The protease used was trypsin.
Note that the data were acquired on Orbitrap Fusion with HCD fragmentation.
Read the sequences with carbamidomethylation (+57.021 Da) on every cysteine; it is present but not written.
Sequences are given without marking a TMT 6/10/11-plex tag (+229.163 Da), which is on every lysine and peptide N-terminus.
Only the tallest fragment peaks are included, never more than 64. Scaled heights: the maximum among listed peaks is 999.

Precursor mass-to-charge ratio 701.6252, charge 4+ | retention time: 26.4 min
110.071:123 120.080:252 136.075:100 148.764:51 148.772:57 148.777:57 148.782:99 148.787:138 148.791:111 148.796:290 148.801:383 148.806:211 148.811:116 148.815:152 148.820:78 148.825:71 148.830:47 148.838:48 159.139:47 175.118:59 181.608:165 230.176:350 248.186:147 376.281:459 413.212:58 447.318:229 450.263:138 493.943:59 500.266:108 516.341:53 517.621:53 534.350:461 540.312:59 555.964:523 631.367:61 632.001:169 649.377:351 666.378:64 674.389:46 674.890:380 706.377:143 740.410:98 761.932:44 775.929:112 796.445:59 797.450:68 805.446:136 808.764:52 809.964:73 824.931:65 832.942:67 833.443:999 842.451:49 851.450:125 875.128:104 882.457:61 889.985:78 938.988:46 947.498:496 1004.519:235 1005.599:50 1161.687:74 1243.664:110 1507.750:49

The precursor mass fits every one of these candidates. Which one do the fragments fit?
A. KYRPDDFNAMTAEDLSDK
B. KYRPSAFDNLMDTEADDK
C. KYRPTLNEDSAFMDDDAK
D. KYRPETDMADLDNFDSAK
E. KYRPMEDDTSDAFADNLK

Option D. In terms of matched b and y ions, the counts are 1 for A, 1 for B, 2 for C, 17 for D and 1 for E.

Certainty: 0.99
Fragment ions: imm(F) at 120.080, imm(Y) at 136.075, y1 at 376.281, y2 at 447.318, b7^3 at 450.263, b8^3 at 493.943, y3-18 at 516.341, b9^3 at 517.621, y3 at 534.350, b10^3 at 555.964, y4-18 at 631.367, b12^3 at 632.001, y4 at 649.377, b7-17^2 at 666.378, b7^2 at 674.890, b8^2 at 740.410, b9^2 at 775.929, y5 at 796.445, b10-17^2 at 824.931, b10^2 at 833.443, b11^2 at 889.985, b12-17^2 at 938.988, b12^2 at 947.498, b13^2 at 1004.519